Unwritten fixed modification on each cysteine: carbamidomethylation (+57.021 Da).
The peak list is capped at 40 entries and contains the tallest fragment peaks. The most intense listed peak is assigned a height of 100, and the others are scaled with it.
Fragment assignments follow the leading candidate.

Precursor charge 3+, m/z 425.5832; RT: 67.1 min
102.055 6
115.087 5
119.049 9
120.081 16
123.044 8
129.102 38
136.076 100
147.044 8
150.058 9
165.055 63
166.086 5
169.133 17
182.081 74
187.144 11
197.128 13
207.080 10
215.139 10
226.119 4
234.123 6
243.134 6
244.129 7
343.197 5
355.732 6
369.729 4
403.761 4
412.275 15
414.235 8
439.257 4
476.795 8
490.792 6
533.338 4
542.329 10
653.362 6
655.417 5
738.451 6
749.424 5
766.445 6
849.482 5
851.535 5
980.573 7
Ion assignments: 102.06 is immonium E, 136.08 is immonium Y, 169.13 is int(PV-CO), 182.08 is y1, 197.13 is int(PV), 215.14 is int(IE-CO), 226.12 is b2-H2O, 243.13 is int(IE), 244.13 is b2, 343.20 is b3, 369.73 is b7++, 414.24 is b4, 439.26 is int(PVIE), 490.79 is b9++, 542.33 is b5, 738.45 is b7, 851.54 is b8, 980.57 is b9
Best candidate: KDVAKPVIELY, 99%
Theoretical neutral mass: 1273.7282 Da; Cleavages seen: 8 of 10; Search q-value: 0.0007; Organism: Homo sapiens; Stretches of unproven order: K1-D2, P6-V7

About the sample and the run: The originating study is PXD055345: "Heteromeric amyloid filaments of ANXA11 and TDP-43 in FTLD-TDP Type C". The origin of the sample is Homo sapiens. Sample conditions: material: prefrontal cortex, sarkosyl-insoluble filament extract; clinical group: FTLD-TDP type C; extract: sarkosyl-insoluble, chymotrypsin digest; fraction: 3. The digest was prepared with chymotrypsin. Instrument used: Q Exactive Plus. Fragmentation used: HCD.